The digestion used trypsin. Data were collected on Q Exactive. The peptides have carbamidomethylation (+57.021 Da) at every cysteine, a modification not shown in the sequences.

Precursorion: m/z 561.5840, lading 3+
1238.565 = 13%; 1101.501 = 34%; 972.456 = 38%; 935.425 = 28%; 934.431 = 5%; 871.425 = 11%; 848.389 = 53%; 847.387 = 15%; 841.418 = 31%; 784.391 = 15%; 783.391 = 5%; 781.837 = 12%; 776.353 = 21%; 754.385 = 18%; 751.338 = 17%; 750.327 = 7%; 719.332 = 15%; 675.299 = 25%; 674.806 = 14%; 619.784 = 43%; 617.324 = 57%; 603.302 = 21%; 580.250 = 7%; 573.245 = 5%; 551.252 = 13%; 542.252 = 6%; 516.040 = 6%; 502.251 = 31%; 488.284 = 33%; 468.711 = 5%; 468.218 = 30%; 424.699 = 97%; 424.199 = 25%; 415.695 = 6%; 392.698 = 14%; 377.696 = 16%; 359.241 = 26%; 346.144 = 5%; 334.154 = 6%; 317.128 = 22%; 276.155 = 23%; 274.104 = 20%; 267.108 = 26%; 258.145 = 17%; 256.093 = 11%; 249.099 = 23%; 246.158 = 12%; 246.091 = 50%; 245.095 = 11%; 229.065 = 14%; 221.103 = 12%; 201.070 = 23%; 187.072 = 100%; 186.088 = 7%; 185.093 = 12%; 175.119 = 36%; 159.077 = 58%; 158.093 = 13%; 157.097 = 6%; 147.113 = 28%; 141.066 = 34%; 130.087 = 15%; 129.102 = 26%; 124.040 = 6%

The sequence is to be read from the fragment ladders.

A neutral mass of 1681.730 Da follows from the precursor at m/z 561.5840 with charge 3+.

Reading from the C-terminal end, the y series starts at water plus a proton (19.018):
y1 175.119: +156.101 = R
y2 246.158: +71.039 = A
y3 359.241: +113.083 = L/I
y4 488.284: +129.043 = E
y5 617.324: +129.040 = E
y6 754.385: +137.061 = H
y7 841.418: +87.033 = S
y8 972.456: +131.038 = M
y9 1101.501: +129.045 = E
y10 1238.565: +137.064 = H
The last y ion falls 444.17 short of MH+, which corresponds to an unresolved gap

b ions: N-terminus first, starting mass one proton (1.007):
b2 246.091: +245.084 = a gap that fits M + N (order open)
b3 317.128: +71.037 = A

Given the precursor mass, the b ion at 317.128 and the y ion at 1238.565 break bonds that are 128.05 apart: Q

These steps get as far as <245.084>AQHEMSHEELAR, leaving the gaps open. Mass does not tell L from I, so L stands for either.

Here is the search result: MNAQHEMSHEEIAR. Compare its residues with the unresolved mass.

MN accounts for the 245.084 gap (calc. 245.083).
Total: 1681.730 Da calculated, 1681.730 Da from the precursor.

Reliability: almost certain, 99%
Labelled peaks: 158.09 -> y1-17, 175.12 -> y1, 229.07 -> b2-17, 246.09 -> b2, 246.16 -> y2, 317.13 -> b3, 359.24 -> y3, 377.70 -> y6^2+, 488.28 -> y4, 542.25 -> y9-18^2+, 551.25 -> y9^2+, 617.32 -> y5, 619.78 -> y10^2+, 674.81 -> y11-18^2+, 675.30 -> y11-17^2+, 719.33 -> y12^2+, 754.39 -> y6, 776.35 -> y13^2+, 841.42 -> y7, 972.46 -> y8, 1101.50 -> y9, 1238.57 -> y10
Apparently also in the isolation window: GESPM(ox)TPEEK [z=2] - 147.11 -> y1, 187.07 -> b2, 274.10 -> b3, 276.16 -> y2, 502.25 -> y4, 603.30 -> y5, 847.39 -> y7